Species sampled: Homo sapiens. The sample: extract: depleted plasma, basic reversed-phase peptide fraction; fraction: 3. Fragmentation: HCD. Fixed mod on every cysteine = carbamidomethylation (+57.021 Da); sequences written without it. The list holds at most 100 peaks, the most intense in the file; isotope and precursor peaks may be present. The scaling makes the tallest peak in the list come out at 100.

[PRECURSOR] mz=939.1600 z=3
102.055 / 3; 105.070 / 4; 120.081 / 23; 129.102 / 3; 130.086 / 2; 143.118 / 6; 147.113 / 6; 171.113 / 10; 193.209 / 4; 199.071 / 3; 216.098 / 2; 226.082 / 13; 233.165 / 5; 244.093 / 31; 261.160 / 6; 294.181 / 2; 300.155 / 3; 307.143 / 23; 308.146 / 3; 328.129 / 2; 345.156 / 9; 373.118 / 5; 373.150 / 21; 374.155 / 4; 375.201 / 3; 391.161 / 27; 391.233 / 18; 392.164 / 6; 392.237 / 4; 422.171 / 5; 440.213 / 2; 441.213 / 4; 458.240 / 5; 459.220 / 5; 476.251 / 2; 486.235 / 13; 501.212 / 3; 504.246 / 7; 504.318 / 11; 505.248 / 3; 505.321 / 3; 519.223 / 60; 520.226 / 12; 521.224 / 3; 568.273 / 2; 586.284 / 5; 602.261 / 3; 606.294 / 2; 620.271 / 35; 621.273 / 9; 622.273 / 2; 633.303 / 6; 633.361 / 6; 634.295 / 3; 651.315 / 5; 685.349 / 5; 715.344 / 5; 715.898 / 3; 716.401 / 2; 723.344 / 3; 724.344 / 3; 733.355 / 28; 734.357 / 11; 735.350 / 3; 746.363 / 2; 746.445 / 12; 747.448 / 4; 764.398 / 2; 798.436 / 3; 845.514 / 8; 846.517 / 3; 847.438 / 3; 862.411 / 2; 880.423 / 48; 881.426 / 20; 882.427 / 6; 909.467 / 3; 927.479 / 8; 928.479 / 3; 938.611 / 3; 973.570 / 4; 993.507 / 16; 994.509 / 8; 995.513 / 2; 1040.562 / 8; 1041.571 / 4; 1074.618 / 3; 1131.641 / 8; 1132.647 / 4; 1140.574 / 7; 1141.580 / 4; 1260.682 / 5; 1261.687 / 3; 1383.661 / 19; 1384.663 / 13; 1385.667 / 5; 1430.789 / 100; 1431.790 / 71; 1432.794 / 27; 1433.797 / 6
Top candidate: YQEGKFRYRRVAEGTQVLELPFK isolated at M+1 (toss-up); else YQ(deam)EGKFRYRRVAEGTQVLELPFK (long shot)
Species: Homo sapiens
Peaks accounted for, assuming the first: y1 at 147.11; y2 at 294.18; y3 at 391.23; y4 at 504.32; y5 at 633.36; y6 at 746.45; y7 at 845.51; y8 at 973.57; y9 at 1074.62; y10 at 1131.64; y11 at 1260.68; y13 at 1430.79; y13++ at 715.90; b5 at 606.29; y1-H2O at 129.10; y1-NH3 at 130.09; b6-H2O at 735.35; internal VAE at 300.16; E immonium at 102.06; F immonium at 120.08; y3 isotope at 392.24; y4 isotope at 505.32; y13++ isotope at 716.40; y6 isotope at 747.45; y7 isotope at 846.52; y10 isotope at 1132.65; y11 isotope at 1261.69; y13 isotope at 1431.79; y13 2nd isotope at 1432.79; y13 3rd isotope at 1433.80